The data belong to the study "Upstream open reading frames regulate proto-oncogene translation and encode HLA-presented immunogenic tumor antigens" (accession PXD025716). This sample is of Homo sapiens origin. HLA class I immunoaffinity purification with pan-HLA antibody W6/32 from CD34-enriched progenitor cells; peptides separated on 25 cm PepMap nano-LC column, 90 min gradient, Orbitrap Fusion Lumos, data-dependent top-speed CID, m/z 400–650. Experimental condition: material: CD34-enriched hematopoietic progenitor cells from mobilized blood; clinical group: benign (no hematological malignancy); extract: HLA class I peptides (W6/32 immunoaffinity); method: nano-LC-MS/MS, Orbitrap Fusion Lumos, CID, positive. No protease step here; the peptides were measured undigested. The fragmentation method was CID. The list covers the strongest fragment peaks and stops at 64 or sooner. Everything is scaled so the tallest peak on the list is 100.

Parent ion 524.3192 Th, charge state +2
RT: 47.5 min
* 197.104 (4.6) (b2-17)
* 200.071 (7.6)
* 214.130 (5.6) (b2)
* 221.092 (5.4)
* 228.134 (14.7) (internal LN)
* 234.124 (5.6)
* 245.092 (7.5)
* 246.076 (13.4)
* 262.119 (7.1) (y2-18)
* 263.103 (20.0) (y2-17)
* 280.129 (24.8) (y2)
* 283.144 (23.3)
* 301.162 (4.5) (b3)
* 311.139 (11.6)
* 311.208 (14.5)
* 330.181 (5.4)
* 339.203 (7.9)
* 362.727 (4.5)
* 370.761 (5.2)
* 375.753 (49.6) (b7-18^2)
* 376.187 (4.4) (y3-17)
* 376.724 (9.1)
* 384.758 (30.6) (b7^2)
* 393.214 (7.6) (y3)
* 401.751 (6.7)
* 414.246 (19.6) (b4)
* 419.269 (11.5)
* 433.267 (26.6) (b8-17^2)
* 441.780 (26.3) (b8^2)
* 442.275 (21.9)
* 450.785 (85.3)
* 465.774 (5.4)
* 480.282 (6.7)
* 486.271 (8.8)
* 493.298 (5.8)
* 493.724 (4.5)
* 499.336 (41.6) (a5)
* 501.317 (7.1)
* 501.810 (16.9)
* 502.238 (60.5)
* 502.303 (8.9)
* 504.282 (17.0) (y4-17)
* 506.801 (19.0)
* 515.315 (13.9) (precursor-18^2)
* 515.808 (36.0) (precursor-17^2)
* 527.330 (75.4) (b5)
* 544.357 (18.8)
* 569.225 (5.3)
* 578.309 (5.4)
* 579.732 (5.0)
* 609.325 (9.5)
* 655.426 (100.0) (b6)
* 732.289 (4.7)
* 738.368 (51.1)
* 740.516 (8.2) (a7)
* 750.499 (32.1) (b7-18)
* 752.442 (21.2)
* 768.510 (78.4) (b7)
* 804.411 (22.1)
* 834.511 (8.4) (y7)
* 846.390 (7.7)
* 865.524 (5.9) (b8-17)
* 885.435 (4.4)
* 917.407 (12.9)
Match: GRSLIKLNF
Match confidence: secure
Not ruled out: none
Modifications: none | Elemental formula: C48H82N14O12 | Theoretical neutral mass: 1046.6237 Da | Cleavages seen: 7 of 8 | Source protein: RING-type E3 ubiquitin-protein ligase PPIL2 (PPIL2, Q13356) | Species: Homo sapiens | Measured neutral mass: 1046.624 Da | Order not fixed by the main ion series: G1-R2